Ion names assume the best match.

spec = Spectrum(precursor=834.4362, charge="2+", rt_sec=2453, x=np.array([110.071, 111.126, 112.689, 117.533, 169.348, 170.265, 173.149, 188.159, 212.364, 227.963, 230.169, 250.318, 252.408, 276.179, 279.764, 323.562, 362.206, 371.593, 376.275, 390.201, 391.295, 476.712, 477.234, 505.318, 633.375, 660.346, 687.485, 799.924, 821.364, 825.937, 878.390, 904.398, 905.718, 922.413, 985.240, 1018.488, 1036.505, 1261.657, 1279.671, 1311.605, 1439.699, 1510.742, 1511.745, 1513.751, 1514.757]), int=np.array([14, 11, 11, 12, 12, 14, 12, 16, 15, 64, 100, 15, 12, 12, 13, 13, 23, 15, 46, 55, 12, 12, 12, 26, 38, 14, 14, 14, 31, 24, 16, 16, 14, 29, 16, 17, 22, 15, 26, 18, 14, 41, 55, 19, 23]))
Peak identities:
376.275  y1
505.318  y2
633.375  y3
390.201  b1
477.234  b2
821.364  b6
922.413  b7
1261.657  y10-NH3
904.398  b7-H2O
362.206  a1
230.169  intact tag
What it could be:
1) [TMT6plex]-C[Carbamidomethyl]SGTGETIQEK[TMT6plex] | 0.99
Mods: a TMT 6/10/11-plex tag on the N-terminus, carbamidomethylation on C1 and a TMT 6/10/11-plex tag on K11; Formula: C63[13C]8H120N16[15N]2O25S; Monoisotopic mass: 1666.8602 Da; Share of listed intensity explained: 38%; Bond coverage: 7 of 10; Species: Drosophila melanogaster; Order not shown by the fragments: G3-E6

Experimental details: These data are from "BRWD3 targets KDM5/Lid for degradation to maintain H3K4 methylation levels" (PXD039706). Sample: Drosophila melanogaster. Sample conditions: material: embryos; time: 18-24 h after egg laying; extract: anti-HA immunoprecipitation; mixed conditions: BRWD3-HA IP and Oregon-R control IP, 3 replicates each. Digestion of the proteins employed trypsin. Fragment spectra were generated by HCD and measured on Orbitrap Fusion.